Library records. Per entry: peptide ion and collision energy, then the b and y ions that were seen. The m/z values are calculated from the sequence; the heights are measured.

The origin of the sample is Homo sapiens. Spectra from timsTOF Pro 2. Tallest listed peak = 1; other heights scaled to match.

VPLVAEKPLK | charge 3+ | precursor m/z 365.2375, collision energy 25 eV
#1 897.577 Th / 1.00 y8
#2 784.493 Th / 0.88 y7
#3 685.424 Th / 0.82 y6
#4 357.250 Th / 0.69 y3
#5 310.213 Th / 0.38 b3
#6 260.197 Th / 0.32 y2

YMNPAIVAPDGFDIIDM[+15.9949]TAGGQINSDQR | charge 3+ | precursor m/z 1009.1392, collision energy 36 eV
#1 1408.612 Th / 0.32 y13
#2 1309.132 Th / 0.24 y25^2
#3 1293.585 Th / 0.26 y12
#4 1276.603 Th / 0.66 b12
#5 1168.545 Th / 0.42 y22^2
#6 1119.011 Th / 0.35 y21^2
#7 1083.492 Th / 1.00 y20^2
#8 1045.502 Th / 0.49 y10
#9 974.465 Th / 0.98 y9
#10 917.444 Th / 0.35 y8
#11 860.433 Th / 0.47 b8
#12 860.422 Th / 0.38 y7
#13 789.396 Th / 0.68 b7
#14 761.352 Th / 0.48 y14^2
#15 732.363 Th / 0.50 y6
#16 704.810 Th / 0.56 y13^2
#17 690.328 Th / 0.59 b6
#18 619.279 Th / 0.72 y5
#19 577.244 Th / 0.38 b5
#20 523.255 Th / 0.40 y10^2
#21 418.204 Th / 0.38 y3
#22 409.154 Th / 0.50 b3

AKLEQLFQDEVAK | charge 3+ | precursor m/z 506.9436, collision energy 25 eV
#1 1073.563 Th / 0.07 b9
#2 958.536 Th / 0.37 b8
#3 949.499 Th / 0.27 y8
#4 836.415 Th / 0.53 y7
#5 830.477 Th / 0.19 b7
#6 689.346 Th / 1.00 y6
#7 683.409 Th / 0.27 b6
#8 660.346 Th / 0.15 y11^2
#9 603.804 Th / 0.24 y10^2
#10 570.325 Th / 0.33 b5
#11 561.288 Th / 0.59 y5
#12 539.282 Th / 0.43 y9^2
#13 479.771 Th / 0.32 b8^2
#14 446.261 Th / 0.37 y4
#15 442.266 Th / 0.11 b4
#16 418.711 Th / 0.06 y7^2
#17 345.177 Th / 0.42 y6^2
#18 342.208 Th / 0.49 b6^2
#19 218.150 Th / 0.45 y2

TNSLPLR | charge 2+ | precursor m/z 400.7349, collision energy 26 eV
#1 699.415 Th / 0.10 y6
#2 585.372 Th / 1.00 y5
#3 498.340 Th / 0.83 y4
#4 385.256 Th / 0.94 y3
#5 303.130 Th / 0.33 b3

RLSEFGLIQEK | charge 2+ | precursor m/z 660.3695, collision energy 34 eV
#1 1173.626 Th / 0.51 b10
#2 1044.584 Th / 0.36 b9
#3 916.525 Th / 0.83 b8
#4 803.441 Th / 0.49 b7
#5 690.357 Th / 0.56 b6
#6 517.298 Th / 0.79 y4
#7 486.267 Th / 0.56 b4
#8 404.214 Th / 1.00 y3
#9 276.155 Th / 0.82 y2

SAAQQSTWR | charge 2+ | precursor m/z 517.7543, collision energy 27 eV
#1 947.469 Th / 0.08 y8
#2 876.432 Th / 0.42 y7
#3 860.390 Th / 0.07 b8
#4 805.395 Th / 0.41 y6
#5 677.337 Th / 1.00 y5
#6 674.310 Th / 0.04 b7
#7 573.263 Th / 0.16 b6
#8 549.278 Th / 0.32 y4
#9 486.231 Th / 0.15 b5
#10 462.246 Th / 0.09 y3
#11 361.198 Th / 0.20 y2
#12 358.172 Th / 0.16 b4
#13 230.114 Th / 0.04 b3

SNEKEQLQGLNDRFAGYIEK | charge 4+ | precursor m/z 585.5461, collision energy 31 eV
#1 1382.706 Th / 0.06 y12
#2 1127.569 Th / 0.08 b10
#3 1126.569 Th / 0.03 y19^2
#4 1014.485 Th / 0.18 b9
#5 1005.026 Th / 0.18 y17^2
#6 983.531 Th / 0.06 y8
#7 975.969 Th / 0.08 b17^2
#8 940.979 Th / 0.26 y16^2
#9 894.437 Th / 0.19 b16^2
#10 876.457 Th / 0.20 y15^2
#11 865.926 Th / 0.13 b15^2
#12 830.408 Th / 0.08 b14^2
#13 829.405 Th / 0.29 b7
#14 827.430 Th / 0.06 y7
#15 812.428 Th / 0.21 y14^2
#16 756.874 Th / 0.09 b13^2
#17 755.886 Th / 0.61 y13^2
#18 716.321 Th / 0.68 b6
#19 691.857 Th / 1.00 y12^2
#20 680.361 Th / 0.07 y6
#21 663.346 Th / 0.18 y11^2
#22 621.310 Th / 0.17 b11^2
#23 609.324 Th / 0.13 y5
#24 606.804 Th / 0.23 y10^2
#25 588.262 Th / 0.28 b5
#26 564.288 Th / 0.13 b10^2
#27 552.303 Th / 0.10 y4
#28 549.783 Th / 0.18 y9^2
#29 492.269 Th / 0.17 y8^2
#30 459.220 Th / 0.17 b4
#31 415.206 Th / 0.20 b7^2
#32 389.239 Th / 0.17 y3
#33 358.664 Th / 0.19 b6^2
#34 331.125 Th / 0.15 b3
#35 294.635 Th / 0.19 b5^2
#36 276.155 Th / 0.23 y2

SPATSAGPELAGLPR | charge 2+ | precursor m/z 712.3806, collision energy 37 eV
#1 1152.589 Th / 0.54 b13
#2 1067.584 Th / 0.81 y11
#3 982.484 Th / 0.48 b11
#4 980.552 Th / 0.78 y10
#5 911.447 Th / 0.28 b10
#6 909.515 Th / 0.41 y9
#7 852.494 Th / 0.63 y8
#8 572.267 Th / 0.26 b7
#9 515.246 Th / 1.00 b6
#10 444.209 Th / 0.88 b5
#11 357.177 Th / 0.53 b4
#12 272.172 Th / 0.84 y2

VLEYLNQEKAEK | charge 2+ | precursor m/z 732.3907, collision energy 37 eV
#1 1251.622 Th / 0.12 y10
#2 1122.579 Th / 0.22 y9
#3 959.516 Th / 0.33 y8
#4 846.432 Th / 0.20 y7
#5 732.393 Th / 1.00 b6
#6 732.389 Th / 0.95 y6
#7 618.350 Th / 0.05 b5
#8 604.330 Th / 0.10 y5
#9 505.266 Th / 0.24 b4
#10 342.202 Th / 0.34 b3

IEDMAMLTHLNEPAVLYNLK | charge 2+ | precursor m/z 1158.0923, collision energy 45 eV
#1 1566.729 Th / 0.50 b14
#2 1046.588 Th / 0.35 y9
#3 917.545 Th / 1.00 y8
#4 804.363 Th / 0.37 b7
#5 749.456 Th / 0.34 y6
#6 691.279 Th / 0.91 b6
#7 650.387 Th / 0.15 y5
#8 560.238 Th / 0.31 b5
#9 537.303 Th / 0.15 y4
#10 489.201 Th / 0.84 b4